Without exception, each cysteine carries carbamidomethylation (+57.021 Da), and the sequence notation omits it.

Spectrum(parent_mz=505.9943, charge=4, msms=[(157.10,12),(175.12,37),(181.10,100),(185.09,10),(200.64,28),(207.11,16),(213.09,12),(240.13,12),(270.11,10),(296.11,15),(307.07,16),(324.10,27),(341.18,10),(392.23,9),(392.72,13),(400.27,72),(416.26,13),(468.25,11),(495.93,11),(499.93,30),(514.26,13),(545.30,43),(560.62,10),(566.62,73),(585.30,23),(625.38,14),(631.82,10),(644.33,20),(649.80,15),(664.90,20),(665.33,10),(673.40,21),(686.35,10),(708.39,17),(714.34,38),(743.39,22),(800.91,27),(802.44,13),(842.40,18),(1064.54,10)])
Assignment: YCPDGVHKEYKEDPKR
Confidence in the match: 99%
Molecular formula: C88H133N25O28S
Theoretical neutral mass: 2019.9473 Da
Matched intensity: 46%
Backbone bonds with an ion: 8 of 15
Protein match: Serine/threonine-protein kinase VRK1 (Vrk1, Q80X41)
Species: Mus musculus
Precursor neutral mass: 2019.948 Da
Order not fixed by the main ion series: Y1-C2, G5-K8, Y10-K11, E12-D13, P14-K15
Fragment annotation:
* 157.10 = internal GV
* 175.12 = y1
* 185.09 = internal PD-28
* 200.64 = y3^2
* 213.09 = internal PD
* 270.11 = internal PDG
* 296.11 = a2
* 324.10 = b2
* 341.18 = internal DPK
* 400.27 = y3
* 468.25 = y7^2
* 495.93 = y12^3
* 566.62 = y14^3
* 644.33 = y5
* 743.39 = y12^2
* 800.91 = y13^2
* 1064.54 = y8

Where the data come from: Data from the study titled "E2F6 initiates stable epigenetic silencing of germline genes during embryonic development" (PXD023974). The sample under study is from Mus musculus. Sample details: strain: E14TG2a embryonic stem cells; material: nuclear extract; genotype: 3xHA-E2F6 expressing; treatment: anti-HA immunoprecipitation. MS used: Q Exactive Plus.